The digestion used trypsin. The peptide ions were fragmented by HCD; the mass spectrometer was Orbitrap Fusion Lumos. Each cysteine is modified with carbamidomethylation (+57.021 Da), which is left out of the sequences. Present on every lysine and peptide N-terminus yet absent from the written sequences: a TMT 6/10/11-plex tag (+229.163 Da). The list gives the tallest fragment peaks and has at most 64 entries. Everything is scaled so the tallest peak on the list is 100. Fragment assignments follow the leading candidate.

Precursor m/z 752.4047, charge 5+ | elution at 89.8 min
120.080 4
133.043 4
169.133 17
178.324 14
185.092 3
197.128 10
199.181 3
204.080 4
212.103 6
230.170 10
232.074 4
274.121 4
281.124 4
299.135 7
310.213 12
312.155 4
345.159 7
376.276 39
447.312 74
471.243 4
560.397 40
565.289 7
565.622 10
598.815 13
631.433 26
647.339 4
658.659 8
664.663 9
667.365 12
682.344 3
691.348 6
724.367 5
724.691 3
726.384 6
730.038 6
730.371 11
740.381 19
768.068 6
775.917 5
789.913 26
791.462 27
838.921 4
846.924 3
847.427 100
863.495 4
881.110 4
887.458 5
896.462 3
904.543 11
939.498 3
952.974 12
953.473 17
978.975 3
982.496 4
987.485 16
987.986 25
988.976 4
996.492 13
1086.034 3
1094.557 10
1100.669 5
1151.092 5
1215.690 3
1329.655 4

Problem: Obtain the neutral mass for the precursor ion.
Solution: The neutral mass is 3756.987 Da, from (m/z − 1.00728) × 5.

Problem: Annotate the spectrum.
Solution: 133.043 is C(cam) immonium, 169.133 is internal-PV-CO, 185.092 is internal-SP, 197.128 is internal-PV, 204.080 is internal-CA-CO, 212.103 is internal-PN, 230.170 is tag ion, 232.074 is internal-CA, 274.121 is internal-LC, 281.124 is internal-PNS-H2O, 299.135 is internal-PNS, 310.213 is internal-PVL, 312.155 is internal-VDP, 345.159 is internal-LCA, 376.276 is y_1, 447.312 is y_2, 471.243 is internal-LLED, 560.397 is y_3, 565.289 is b_13 3+, 565.622 is b_13 3+ iso1, 598.815 is b_9 2+, 631.433 is y_4, 647.339 is b_10 2+, 664.663 is b_16 3+, 667.365 is internal-PVLLED, 730.038 is b_18 3+, 730.371 is b_18 3+ iso1, 740.381 is b_11 2+, 789.913 is b_12 2+, 791.462 is y_5, 838.921 is b_13-NH3 2+, 847.427 is b_13 2+, 904.543 is y_6, 952.974 is b_15 2+, 953.473 is b_15 2+ iso1, 987.485 is b_16-H2O 2+, 987.986 is b_16-NH3 2+, 996.492 is b_16 2+, 1086.034 is b_18-NH3 2+, 1094.557 is b_18 2+, 1100.669 is y_8, 1151.092 is b_19 2+, 1215.690 is y_9

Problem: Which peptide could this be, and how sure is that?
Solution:
1. SALGSHREEPWVDPNSPVLLEDPVLCALAK, 0.99

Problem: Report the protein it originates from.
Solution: Aldo-keto reductase family 1 member C1 (AKR1C1, Q04828), residues 217 to 246; number of other genes with the same peptide: 1.

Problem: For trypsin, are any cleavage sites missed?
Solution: 1 skipped, after R7.

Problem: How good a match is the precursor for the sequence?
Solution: Calculated m/z 752.4056 implies an error of -1.2 ppm.

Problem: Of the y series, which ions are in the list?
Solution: y1, y2, y3, y4, y5, y6, y8 and y9.